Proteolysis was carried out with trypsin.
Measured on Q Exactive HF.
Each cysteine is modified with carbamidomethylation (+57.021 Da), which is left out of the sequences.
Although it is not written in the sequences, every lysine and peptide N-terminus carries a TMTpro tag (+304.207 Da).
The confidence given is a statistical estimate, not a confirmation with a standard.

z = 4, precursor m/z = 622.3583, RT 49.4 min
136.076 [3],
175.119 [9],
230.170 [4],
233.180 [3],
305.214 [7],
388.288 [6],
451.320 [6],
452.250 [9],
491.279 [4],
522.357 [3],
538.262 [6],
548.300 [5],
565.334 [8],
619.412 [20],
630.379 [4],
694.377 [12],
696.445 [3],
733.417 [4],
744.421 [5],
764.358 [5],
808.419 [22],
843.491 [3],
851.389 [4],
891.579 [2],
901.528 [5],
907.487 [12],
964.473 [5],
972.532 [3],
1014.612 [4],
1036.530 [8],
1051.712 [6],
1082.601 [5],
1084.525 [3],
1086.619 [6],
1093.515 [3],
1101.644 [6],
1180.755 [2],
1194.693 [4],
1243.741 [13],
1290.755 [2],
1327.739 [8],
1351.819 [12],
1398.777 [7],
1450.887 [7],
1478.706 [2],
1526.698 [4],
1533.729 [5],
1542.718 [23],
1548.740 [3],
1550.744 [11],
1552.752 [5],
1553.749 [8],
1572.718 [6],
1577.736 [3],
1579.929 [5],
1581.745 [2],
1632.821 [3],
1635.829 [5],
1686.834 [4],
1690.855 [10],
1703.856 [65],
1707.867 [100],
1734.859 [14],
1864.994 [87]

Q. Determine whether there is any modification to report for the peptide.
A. Yep: oxidation on M1.

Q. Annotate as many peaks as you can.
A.
451.32	y1 +K
522.36	y2 +A
619.41	y3 +P
1051.71	y4 +K
1180.76	y5 +E
1351.82	y7 +NG
1450.89	y8 +V
1579.93	y9 +E
452.25	b1 +M[Oxidation]
565.33	b2 +L
694.38	b3 +E
808.42	b4 +N
907.49	b5 +V
1036.53	b6 +E
630.38	b3-CH4SO
744.42	b4-CH4SO
843.49	b5-CH4SO
972.53	b6-CH4SO
733.42	internal NGEK
305.21	tag ion

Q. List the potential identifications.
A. M[Oxidation]LENVEVNGEKPAK
Chance of being right: 0.99
Could also be: -

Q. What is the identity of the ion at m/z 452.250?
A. That peak, m/z 452.250, is b1: the first residue (M), charge 1+.

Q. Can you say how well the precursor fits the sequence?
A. Error +0.4 ppm vs. calculated m/z 622.3581.

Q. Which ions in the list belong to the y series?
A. y1, y2, y3, y4, y5, y7, y8 and y9.